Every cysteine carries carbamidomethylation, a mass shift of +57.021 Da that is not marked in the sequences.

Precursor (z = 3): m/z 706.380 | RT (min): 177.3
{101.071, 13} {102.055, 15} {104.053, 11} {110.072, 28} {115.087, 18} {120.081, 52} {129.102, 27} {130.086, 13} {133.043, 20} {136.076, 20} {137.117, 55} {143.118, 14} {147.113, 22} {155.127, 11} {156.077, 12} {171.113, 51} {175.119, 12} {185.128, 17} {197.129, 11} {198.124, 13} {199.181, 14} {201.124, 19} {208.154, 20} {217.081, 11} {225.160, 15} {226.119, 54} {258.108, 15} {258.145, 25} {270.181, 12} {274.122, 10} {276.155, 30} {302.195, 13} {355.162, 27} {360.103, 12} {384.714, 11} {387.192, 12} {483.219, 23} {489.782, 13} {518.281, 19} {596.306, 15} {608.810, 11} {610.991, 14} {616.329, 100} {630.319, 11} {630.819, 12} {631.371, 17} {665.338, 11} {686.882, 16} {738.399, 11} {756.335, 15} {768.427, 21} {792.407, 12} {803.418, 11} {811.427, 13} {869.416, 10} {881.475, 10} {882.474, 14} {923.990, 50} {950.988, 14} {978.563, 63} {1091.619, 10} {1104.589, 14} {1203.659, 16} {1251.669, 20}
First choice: IGVPQEQLCLPLHILEEK at M+1
Confidence: 0.85
Mods: only the fixed ones
Monoisotopic mass: 2115.1398 Da
Cleavages seen: 10 of 17
Taxon: Homo sapiens
Neutral mass: 2116.118 Da (M+1 peak)
Fragment assignments:
mz,ion
101.07,immonium Q
102.06,immonium E
110.07,immonium H
129.10,y1-H2O
130.09,y1-NH3
133.04,immonium C(cam)
143.12,a2
147.11,y1
171.11,b2
258.15,y2-H2O
270.18,b3
276.16,y2
355.16,internal-PQE
384.71,y6++
387.19,y3-H2O
483.22,internal-PQEQ
489.78,y8++
518.28,y4
596.31,internal-PQEQL
616.33,y15+++
631.37,y5
738.40,y12-NH3++
756.34,internal-PQEQLC
768.43,y6
811.43,y13++
923.99,y15++
978.56,y8
1251.67,y10

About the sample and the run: organism=Homo sapiens. Sample conditions: material: formalin-fixed paraffin-embedded tumor tissue; clinical group: diffuse large B-cell lymphoma; mixed: patient tumor and super-SILAC cell line standard; extract: tryptic peptides, strong anion exchange fractionation. Proteolysis: trypsin. The fragments were produced by HCD.